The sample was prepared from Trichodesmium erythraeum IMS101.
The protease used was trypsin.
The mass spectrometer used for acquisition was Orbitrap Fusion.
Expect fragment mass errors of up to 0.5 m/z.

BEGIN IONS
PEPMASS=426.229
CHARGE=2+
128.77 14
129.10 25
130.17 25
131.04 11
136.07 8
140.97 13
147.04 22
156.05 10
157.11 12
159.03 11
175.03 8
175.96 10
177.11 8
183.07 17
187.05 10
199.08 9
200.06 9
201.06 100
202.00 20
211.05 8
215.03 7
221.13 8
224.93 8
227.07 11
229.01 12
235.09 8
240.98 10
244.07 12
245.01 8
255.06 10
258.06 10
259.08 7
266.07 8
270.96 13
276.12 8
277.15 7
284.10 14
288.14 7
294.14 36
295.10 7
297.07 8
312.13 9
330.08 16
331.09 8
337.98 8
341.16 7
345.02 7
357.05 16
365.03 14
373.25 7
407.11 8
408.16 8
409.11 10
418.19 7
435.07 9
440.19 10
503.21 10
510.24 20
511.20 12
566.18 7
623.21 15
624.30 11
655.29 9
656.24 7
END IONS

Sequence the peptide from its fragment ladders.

The neutral mass calculated from the precursor m/z 426.229 and charge 2+ is 850.443 Da.

Beginning at water plus a proton (19.018), read the y ions from the C-terminus:
y1 147.04: +128.02 = K/Q
y2 294.14: +147.10 = F
y3 409.11: +114.97 = D
y4 510.24: +101.13 = T
y5 623.21: +112.97 = L/I
Final y -> MH+: 228.24 = a gap, perhaps D + L/I, or E + V, or M + P, or N + N

The steps fix [228.24 Da]LTDF(K/Q), where a mass stands for residues that they leave open. I and L are not distinguished.

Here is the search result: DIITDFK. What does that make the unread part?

The gap of 228.24 is DI, calculated 228.111.
Its calculated mass is 850.444 Da, and the precursor gives 850.443.

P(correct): 98%
Fragment ions:
y(1): 147.04
y(2): 294.14
y(3): 409.11
y(4): 510.24
y(5): 623.21
y(5)^2: 312.13
b(2): 229.01
y(2)-H2O: 276.12
b(2)-H2O: 211.05
a(2): 201.06